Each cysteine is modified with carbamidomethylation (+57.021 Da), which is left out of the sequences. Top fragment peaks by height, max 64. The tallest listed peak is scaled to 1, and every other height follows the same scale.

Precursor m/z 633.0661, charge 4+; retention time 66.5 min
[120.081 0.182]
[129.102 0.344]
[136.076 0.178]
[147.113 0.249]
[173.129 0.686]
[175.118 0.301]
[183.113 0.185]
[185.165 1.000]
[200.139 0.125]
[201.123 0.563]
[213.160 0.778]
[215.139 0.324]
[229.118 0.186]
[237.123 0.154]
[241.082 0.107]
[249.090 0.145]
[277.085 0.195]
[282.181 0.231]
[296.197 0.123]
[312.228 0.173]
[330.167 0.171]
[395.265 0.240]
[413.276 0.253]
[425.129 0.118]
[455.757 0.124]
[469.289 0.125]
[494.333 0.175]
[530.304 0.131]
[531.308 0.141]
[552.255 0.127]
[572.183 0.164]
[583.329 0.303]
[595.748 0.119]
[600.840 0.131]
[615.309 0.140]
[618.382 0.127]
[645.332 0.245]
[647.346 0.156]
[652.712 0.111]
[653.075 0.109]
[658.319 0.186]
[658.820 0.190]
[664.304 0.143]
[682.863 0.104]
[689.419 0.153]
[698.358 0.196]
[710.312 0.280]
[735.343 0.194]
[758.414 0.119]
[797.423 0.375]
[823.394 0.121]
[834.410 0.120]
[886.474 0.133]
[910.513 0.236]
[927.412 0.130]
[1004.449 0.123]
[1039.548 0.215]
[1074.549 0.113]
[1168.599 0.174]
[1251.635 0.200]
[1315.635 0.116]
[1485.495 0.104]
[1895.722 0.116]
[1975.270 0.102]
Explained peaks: y1-18 129.10, y1 147.11, a2 185.17, b2 213.16, b3 312.23, int. TVE 330.17, b4-18 395.27, b4 413.28, y8(2+) 455.76, y4 469.29, b5-18 494.33, y5 583.33, y11(2+) 658.32, y11(2+) isotope 658.82, y6 698.36, y7 797.42, y8 910.51, y9 1039.55, y10 1168.60, y11-64 1251.64, y11 1315.64
Interpretation: VLVTVEEDDTIM(ox)EELVDNHGKK (99%)
Monoisotopic mass: 2528.2316 Da; Precursor error: +1.5 ppm; Share of listed intensity explained: 44%; From protein: N-acetylneuraminate-9-phosphate synthase (NANS, Q9NR45)

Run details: The sample was taken from Homo sapiens. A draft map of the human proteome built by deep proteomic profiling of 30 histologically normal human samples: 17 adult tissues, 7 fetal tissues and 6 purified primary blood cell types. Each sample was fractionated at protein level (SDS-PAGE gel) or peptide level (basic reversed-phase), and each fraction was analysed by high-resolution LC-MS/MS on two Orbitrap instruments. The digesting enzyme was trypsin. The method of fragmentation was HCD.